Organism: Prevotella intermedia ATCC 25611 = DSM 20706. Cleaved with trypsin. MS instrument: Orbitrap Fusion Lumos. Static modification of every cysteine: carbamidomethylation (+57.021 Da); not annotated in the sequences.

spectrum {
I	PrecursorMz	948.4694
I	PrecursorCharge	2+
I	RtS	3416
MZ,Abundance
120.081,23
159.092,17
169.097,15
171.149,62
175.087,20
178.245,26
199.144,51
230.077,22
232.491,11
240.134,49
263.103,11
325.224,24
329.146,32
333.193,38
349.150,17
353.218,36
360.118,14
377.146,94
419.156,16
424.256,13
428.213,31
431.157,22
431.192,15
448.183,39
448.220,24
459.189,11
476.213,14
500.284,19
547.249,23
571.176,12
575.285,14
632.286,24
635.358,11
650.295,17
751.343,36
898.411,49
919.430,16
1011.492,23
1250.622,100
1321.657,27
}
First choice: VVNDFAPAAIFTW[Oxidation]DWK
Chance of being right: 90%
Other contenders: none found
PTMs: oxidation on W13 | Molecular formula: C92H126N20O24 | Precursor error: -0.6 ppm | Matched intensity: 80% | Precursor neutral mass: 1894.924 Da | Residues whose order the peaks leave open: N3-D4, P7-A9, W15-K16
Fragment ions: 333.193 y2, 448.220 y3, 650.295 y4, 751.343 y5, 898.411 y6, 1011.492 y7, 1250.622 y10, 1321.657 y11, 199.144 b2, 428.213 b4, 575.285 b5, 431.192 y3-NH3, 632.286 y4-H2O, 171.149 a2, 169.097 internal-AP, 230.077 internal-ND, 240.134 internal-APA, 263.103 internal-DF, 329.146 internal-VND, 353.218 internal-PAAI, 377.146 internal-NDF, 419.156 internal-TW[Oxidation]D, 448.183 internal-NDFA, 476.213 internal-VNDF, 500.284 internal-PAAIF, 120.081 immonium F, 159.092 immonium W